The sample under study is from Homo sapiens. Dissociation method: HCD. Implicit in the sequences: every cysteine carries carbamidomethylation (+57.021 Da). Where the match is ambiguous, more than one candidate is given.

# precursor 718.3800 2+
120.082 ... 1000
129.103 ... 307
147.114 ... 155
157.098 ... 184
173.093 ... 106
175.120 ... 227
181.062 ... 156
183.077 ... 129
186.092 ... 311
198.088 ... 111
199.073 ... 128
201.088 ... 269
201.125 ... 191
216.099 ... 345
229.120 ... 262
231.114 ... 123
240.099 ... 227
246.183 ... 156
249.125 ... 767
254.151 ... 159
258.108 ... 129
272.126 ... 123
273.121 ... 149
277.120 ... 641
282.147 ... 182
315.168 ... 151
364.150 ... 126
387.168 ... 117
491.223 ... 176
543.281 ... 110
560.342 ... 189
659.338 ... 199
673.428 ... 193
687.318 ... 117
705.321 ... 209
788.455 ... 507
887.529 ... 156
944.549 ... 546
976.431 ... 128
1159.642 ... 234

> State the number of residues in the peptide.
Peptide length = 13 residues.

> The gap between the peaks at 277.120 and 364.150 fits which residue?
The observed gap, 87.030, agrees with the residue mass of serine (S), 87.032.

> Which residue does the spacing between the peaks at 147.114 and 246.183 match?
The gap equals 99.069 and corresponds to valine (V), which has a residue mass of 99.068.

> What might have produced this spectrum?
  FESQGVDLSNIVK (confidence 99%)

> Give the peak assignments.
120.082 = immonium F; 249.125 = a2; 277.120 = b2; 944.549 = y9; 788.455 = y7; 216.099 = SQ internal; 129.103 = y1-H2O; 229.120 = DL internal; 1159.642 = y11; 673.428 = y6; 201.125 = LS internal; 560.342 = y5; 157.098 = GV internal; 887.529 = y8; 246.183 = y2; 147.114 = y1; 315.168 = LSN internal; 273.121 = SQG internal; 364.150 = b3; 272.126 = GVD internal; 198.088 = SQ-H2O internal

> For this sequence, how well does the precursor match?
m/z (calc) = 718.3750; error = +7.0 ppm.

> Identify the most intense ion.
m/z: 120.082 | Ion: immonium F | Description: the immonium ion of phenylalanine